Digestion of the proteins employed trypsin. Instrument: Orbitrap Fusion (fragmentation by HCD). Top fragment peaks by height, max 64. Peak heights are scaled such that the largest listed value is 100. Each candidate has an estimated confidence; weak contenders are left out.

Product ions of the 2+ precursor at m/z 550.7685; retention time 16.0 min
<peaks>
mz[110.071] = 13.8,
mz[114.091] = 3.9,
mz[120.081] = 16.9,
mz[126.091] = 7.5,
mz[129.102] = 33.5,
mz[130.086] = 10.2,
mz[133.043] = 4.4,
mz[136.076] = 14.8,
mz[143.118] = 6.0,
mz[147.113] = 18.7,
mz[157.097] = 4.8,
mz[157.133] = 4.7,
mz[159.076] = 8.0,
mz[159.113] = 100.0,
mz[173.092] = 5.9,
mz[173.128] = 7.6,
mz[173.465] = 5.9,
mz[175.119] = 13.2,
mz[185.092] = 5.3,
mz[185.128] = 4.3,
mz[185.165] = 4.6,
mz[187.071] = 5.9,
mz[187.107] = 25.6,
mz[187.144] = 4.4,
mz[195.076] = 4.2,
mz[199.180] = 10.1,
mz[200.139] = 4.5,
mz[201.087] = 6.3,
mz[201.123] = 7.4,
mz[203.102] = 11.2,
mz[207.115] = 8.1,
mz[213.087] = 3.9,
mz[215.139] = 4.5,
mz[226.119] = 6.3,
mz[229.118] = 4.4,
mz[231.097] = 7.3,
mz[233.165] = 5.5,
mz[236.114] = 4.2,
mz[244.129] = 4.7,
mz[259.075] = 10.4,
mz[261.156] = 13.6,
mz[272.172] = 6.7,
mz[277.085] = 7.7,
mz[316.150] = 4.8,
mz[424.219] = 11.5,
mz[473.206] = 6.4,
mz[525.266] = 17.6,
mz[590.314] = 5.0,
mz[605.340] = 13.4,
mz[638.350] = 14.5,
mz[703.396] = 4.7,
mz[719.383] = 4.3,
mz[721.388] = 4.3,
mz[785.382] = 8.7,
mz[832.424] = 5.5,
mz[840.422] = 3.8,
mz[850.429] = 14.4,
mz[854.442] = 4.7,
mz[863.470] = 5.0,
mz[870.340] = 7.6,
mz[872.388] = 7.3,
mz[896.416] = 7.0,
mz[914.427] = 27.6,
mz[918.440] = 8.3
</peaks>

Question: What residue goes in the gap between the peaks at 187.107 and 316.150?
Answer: The gap equals 129.043 and corresponds to glutamate (E), which has a residue mass of 129.043.

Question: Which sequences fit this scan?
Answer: SVEM(ox)LTYNK
P(correct): 0.99

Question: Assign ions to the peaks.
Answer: 129.102 is y1-H2O; 130.086 is y1-NH3; 136.076 is imm(Y); 147.113 is y1; 159.113 is a2; 187.107 is b2; 187.144 is internal LT-CO; 201.123 is internal VE-CO; 215.139 is internal LT; 229.118 is internal VE; 244.129 is y2-NH3; 259.075 is internal EM(ox)-H2O; 261.156 is y2; 277.085 is internal EM(ox); 316.150 is b3; 424.219 is y3; 525.266 is y4; 638.350 is y5; 721.388 is y6-CH4SO; 785.382 is y6; 850.429 is y7-CH4SO; 896.416 is y7-H2O; 914.427 is y7

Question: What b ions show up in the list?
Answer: b2 and b3.

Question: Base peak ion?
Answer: mz=159.113; ion=a2; description=the first 2 residues (SV), charge 1+, minus CO